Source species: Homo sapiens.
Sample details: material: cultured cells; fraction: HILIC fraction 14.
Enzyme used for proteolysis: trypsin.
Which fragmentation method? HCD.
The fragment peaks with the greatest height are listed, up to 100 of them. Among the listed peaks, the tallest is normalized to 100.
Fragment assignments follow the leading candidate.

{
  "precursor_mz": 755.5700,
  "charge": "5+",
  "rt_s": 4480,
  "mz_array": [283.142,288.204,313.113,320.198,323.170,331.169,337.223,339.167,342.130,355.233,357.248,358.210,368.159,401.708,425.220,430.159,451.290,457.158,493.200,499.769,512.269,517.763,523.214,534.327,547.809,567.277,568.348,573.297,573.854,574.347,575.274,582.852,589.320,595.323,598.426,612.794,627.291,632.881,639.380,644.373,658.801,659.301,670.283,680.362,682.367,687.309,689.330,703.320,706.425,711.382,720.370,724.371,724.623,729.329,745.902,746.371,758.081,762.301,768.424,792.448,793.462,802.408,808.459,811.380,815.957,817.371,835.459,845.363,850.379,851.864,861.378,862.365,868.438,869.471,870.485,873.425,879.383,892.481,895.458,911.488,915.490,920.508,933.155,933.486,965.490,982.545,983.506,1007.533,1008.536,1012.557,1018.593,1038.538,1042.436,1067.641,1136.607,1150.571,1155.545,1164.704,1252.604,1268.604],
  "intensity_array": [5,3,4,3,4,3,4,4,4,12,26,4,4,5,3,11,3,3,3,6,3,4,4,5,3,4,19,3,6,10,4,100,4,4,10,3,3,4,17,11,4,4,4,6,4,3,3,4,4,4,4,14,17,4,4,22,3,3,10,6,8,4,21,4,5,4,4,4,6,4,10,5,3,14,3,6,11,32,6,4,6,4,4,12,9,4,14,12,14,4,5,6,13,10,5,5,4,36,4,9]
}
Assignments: [(357.25, "y3+ +PLK"), (598.43, "y5+ +IK"), (1067.64, "y9+"), (534.33, "y9++"), (1164.70, "y10+ +P"), (582.85, "y10++"), (815.96, "y14++"), (933.16, "y24+++"), (965.49, "y25+++ +P"), (879.38, "b8+"), (573.85, "y10-H2O++"), (574.35, "y10-NH3++"), (687.31, "b6-H2O+"), (861.38, "b8-H2O+"), (862.37, "b8-NH3+"), (323.17, "internal PPQ"), (342.13, "internal DEP"), (368.16, "internal GYF"), (457.16, "internal PEDD"), (567.28, "internal PPKED"), (680.36, "internal PPKEDI"), (933.49, "y24+++ M+1")]
Peptide candidates:
  EKENGFSSPPQIKDEPEDDGYFVPPKEDIKPLK at M+1: 35%
  EKENGFSSPPQ[+0.9840]IKDEPEDDGYFVPPKEDIKPLK: 25%
Either deamidation, or the instrument picked a heavier isotope.
Observed mass: 3772.814 Da (M+1 peak)